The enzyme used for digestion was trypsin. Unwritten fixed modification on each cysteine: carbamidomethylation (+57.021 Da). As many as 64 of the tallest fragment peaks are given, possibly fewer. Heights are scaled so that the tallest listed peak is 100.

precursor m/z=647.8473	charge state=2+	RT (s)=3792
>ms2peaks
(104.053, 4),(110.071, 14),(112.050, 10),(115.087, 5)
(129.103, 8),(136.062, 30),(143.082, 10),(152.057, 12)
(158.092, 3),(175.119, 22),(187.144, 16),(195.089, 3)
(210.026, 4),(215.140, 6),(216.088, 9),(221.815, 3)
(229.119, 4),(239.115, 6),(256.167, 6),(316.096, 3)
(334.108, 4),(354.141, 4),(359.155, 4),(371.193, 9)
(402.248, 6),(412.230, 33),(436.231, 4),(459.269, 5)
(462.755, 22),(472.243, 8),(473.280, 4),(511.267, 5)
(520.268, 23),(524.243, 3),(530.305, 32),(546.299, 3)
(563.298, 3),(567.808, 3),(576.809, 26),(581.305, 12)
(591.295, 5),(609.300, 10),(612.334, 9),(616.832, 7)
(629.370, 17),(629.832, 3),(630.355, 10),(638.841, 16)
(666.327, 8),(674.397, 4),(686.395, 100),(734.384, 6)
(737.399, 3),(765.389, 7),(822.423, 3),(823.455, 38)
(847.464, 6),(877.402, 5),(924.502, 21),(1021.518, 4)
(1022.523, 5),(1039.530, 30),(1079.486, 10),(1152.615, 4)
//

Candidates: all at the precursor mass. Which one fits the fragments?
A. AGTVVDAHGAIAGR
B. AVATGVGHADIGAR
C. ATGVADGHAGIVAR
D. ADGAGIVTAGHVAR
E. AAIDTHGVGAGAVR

It is E, AAIDTHGVGAGAVR. Matched b and y fragment ions: 2 for A, 2 for B, 2 for C, 2 for D and 23 for E.

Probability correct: 99%
Interpreted peaks: Imm-H at 110.07; a2 at 115.09; b2 at 143.08; y1-NH3 at 158.09; y1 at 175.12; internal-HG at 195.09; internal-ID at 229.12; internal-TH at 239.12; b3 at 256.17; internal-DTH at 354.14; b4 at 371.19; y4 at 402.25; y9^2 at 412.23; y10^2 at 462.76; b5 at 472.24; y5 at 473.28; y11^2 at 520.27; y6 at 530.31; y12-H2O^2 at 567.81; y12^2 at 576.81; a6 at 581.31; b6-H2O at 591.30; b6 at 609.30; y13^2 at 612.33; y7 at 629.37; p-H2O^2 at 638.84; b7 at 666.33; y8 at 686.40; a8 at 737.40; b8 at 765.39; y9 at 823.46; y10 at 924.50; b12 at 1021.52; b12+i at 1022.52; y11 at 1039.53; y12 at 1152.62